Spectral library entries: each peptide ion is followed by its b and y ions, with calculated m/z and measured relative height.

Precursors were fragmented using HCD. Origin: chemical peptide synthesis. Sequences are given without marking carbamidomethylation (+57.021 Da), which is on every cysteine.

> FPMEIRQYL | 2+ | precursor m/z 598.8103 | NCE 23
- 132.102 | 3 y1,
- 245.128 | 14 b2,
- 376.169 | 5 b3,
- 476.750 | 10 y7^2,
- 505.212 | 9 b4,
- 525.276 | 100 y8^2,
- 533.263 | 22 b8^2,
- 579.325 | 7 y4,
- 618.296 | 4 b5,
- 692.409 | 13 y5,
- 774.397 | 3 b6,
- 821.452 | 19 y6,
- 902.455 | 5 b7,
- 952.492 | 40 y7,
- 1049.545 | 13 y8

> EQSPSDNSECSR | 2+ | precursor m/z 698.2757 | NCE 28
- 258.108 | 19 b2,
- 345.140 | 17 b3,
- 526.209 | 100 y9^2,
- 569.725 | 56 y10^2,
- 638.256 | 12 y5,
- 752.299 | 20 y6,
- 867.326 | 14 y7,
- 954.358 | 13 y8,
- 1051.411 | 80 y9,
- 1138.443 | 54 y10

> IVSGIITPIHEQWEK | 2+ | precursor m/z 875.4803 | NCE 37
- 147.113 | 17 y1,
- 213.160 | 66 b2,
- 276.155 | 10 y2,
- 300.192 | 11 b3,
- 357.213 | 42 b4,
- 462.235 | 20 y3,
- 470.297 | 14 b5,
- 533.769 | 12 y8^2,
- 584.293 | 8 y9^2,
- 590.293 | 29 y4,
- 719.336 | 39 y5,
- 856.395 | 65 y6,
- 969.479 | 9 y7,
- 1066.532 | 100 y8,
- 1167.579 | 49 y9,
- 1280.663 | 33 y10,
- 1537.801 | 22 y13

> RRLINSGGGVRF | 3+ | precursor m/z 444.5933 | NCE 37
- 157.108 | 24 b2^2,
- 166.086 | 21 y1,
- 213.650 | 10 b3^2,
- 239.642 | 3 y4^2,
- 268.153 | 3 y5^2,
- 270.192 | 5 b4^2,
- 322.187 | 12 y2,
- 327.214 | 11 b5^2,
- 370.730 | 4 b6^2,
- 399.241 | 7 b7^2,
- 421.256 | 10 y3,
- 426.294 | 5 b3,
- 427.751 | 18 b8^2,
- 456.262 | 100 b9^2,
- 478.277 | 23 y4,
- 505.796 | 30 b10^2,
- 535.299 | 55 y5,
- 539.378 | 10 b4,
- 588.336 | 3 y11^2,
- 592.320 | 62 y6,
- 653.421 | 4 b5,
- 679.352 | 43 y7,
- 793.395 | 21 y8,
- 906.479 | 6 y9,
- 911.517 | 7 b9,
- 1019.563 | 4 y10

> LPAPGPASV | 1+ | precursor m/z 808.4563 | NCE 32
- 205.118 | 1 y2,
- 211.144 | 4 b2,
- 276.155 | 1 y3,
- 282.181 | 2 b3,
- 373.208 | 14 y4,
- 379.234 | 2 b4,
- 430.230 | 6 y5,
- 436.255 | 5 b5,
- 527.282 | 100 y6,
- 533.308 | 1 b6,
- 598.320 | 11 y7,
- 604.345 | 3 b7,
- 691.377 | 2 b8,
- 695.372 | 7 y8

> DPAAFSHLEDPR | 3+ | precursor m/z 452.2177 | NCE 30
- 175.119 | 8 y1,
- 213.087 | 9 b2,
- 272.172 | 100 y2,
- 284.124 | 8 b3,
- 355.161 | 2 b4,
- 363.664 | 1 b7^2,
- 387.199 | 1 y3,
- 427.212 | 2 y7^2,
- 484.727 | 7 b9^2,
- 500.746 | 1 y8^2,
- 502.230 | 1 b5,
- 536.265 | 1 y9^2,
- 542.241 | 1 b10^2,
- 571.783 | 1 y10^2,
- 629.325 | 3 y5,
- 766.384 | 1 y6,
- 853.416 | 2 y7,
- 968.447 | 1 b9